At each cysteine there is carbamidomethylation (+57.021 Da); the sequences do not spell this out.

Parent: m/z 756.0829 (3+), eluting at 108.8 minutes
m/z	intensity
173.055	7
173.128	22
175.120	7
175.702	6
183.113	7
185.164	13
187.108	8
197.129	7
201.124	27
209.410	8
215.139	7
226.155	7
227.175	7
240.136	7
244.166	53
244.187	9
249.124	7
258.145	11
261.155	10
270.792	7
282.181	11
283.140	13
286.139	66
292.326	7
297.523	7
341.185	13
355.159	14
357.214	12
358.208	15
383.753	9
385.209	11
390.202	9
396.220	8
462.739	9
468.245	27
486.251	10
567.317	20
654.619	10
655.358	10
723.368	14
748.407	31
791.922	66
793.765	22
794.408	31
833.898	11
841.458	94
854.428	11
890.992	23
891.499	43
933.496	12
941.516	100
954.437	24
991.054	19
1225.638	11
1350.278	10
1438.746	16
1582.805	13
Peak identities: 173.055 [b2], 173.128 [int VT-CO], 183.113 [int VT-H2O], 187.108 [int VS], 197.129 [int TL-H2O], 201.124 [int VT], 215.139 [int TL], 226.155 [y2-H2O], 227.175 [int LL], 244.166 [y2], 258.145 [a3], 282.181 [int PAL], 286.139 [b3], 341.185 [y3-NH3], 357.214 [a4], 358.208 [y3], 385.209 [b4], 468.245 [b5-H2O], 486.251 [b5], 567.317 [b6-H2O], 655.358 [y11-H2O++], 748.407 [y13++], 791.922 [y14++], 841.458 [y15++], 890.992 [y16++], 891.499 [y16++ M+1], 941.516 [y17++], 991.054 [y18++]
Possible peptides:
* GDIVTVVSPALLDRETLENPK, 90%
Modified residues: none
Molecular formula: C99H168N26O34
Backbone bonds with an ion: 9 of 20
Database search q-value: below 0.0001
Order not shown by the fragments: G1-D2, P9-E18, P20-K21
Probably co-isolated: SAYPGQITSNM(ox)FCAGYLEGGK (3+), giving 261.155 [y3], 723.368 [y7], 794.408 [y8], 954.437 [y9]

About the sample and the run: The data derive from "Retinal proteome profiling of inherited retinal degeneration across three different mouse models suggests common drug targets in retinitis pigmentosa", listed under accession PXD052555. The sample was obtained from Mus musculus. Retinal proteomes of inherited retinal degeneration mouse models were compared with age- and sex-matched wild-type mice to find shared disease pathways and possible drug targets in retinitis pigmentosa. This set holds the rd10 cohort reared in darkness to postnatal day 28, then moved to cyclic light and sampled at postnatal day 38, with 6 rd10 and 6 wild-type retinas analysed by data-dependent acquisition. Sample details: material: retina; genotype: Pde6b rd10 homozygous; health: retinitis pigmentosa model; time: postnatal day 38; setting: dark rearing to postnatal day 28, then cyclic light rearing for 9 days; sex: male. Protease for the digest: trypsin. MS2 spectra: HCD, acquired on Q Exactive.